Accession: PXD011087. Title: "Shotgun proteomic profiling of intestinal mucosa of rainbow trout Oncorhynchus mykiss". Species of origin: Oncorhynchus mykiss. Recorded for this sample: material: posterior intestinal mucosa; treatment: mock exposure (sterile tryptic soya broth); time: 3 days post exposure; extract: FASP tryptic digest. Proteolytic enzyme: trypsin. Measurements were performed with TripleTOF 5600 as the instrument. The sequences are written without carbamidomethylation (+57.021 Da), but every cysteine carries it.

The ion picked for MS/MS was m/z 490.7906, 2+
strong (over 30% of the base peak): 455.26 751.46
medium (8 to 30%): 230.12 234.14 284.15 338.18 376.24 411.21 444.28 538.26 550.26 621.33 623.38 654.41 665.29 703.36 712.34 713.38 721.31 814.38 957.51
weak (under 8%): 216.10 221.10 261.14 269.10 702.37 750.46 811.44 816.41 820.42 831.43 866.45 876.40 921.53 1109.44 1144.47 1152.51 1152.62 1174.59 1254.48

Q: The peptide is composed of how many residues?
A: It has 9 residues.

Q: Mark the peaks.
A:
- y2 +SK, 234.14
- y4 +PI, 444.28
- y6 +PI, 654.41
- y7 +P, 751.46
- y7(2+), 376.24
- b2 +TQ, 230.12

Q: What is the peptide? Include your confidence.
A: TQPPIPISK 0.98

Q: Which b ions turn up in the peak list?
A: b2.